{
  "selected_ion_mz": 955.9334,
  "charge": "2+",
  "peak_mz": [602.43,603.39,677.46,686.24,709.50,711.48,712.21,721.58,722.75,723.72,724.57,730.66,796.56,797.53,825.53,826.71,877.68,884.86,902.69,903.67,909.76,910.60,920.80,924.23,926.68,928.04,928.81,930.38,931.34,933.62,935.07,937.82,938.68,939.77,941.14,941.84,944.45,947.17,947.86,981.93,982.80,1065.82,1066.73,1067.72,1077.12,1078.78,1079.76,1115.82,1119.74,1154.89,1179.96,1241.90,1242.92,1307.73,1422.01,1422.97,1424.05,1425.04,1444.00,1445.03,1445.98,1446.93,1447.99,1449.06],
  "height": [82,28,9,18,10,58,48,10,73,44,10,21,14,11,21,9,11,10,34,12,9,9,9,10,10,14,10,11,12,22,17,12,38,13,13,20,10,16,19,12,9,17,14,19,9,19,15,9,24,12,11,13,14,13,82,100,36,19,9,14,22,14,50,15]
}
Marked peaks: 602.43 = y5 | 730.66 = y6 | 877.68 = y7 | 1078.78 = y9 | 1241.90 = y10 | 686.24 = y11²⁺ | 947.17 = prec-H2O²⁺ | 603.39 = y5 M+1 | 1079.76 = y9 M+1
Best candidate: VYYDEYNSFKPENSR
How sure: 90%
Close rivals: -
Modified residues: none; Explained intensity: 16%; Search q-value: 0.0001; Observed mass: 1909.852 Da; Order not fixed by the main ion series: V1-D4, N7-S8, P11-R15

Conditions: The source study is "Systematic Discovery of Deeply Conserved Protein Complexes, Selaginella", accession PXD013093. Source organism: Selaginella moellendorffii. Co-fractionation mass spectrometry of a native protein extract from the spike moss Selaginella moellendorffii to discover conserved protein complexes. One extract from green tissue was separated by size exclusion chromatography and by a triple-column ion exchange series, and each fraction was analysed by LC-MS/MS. Conditions of this sample: run type: fraction series; material: green tissue; extract: native protein extract, size exclusion chromatography; fraction: SEC fraction 26. Proteins were cut into peptides with trypsin. Run on Orbitrap Fusion Lumos. MS2 resolution: low (0.5 m/z tolerance).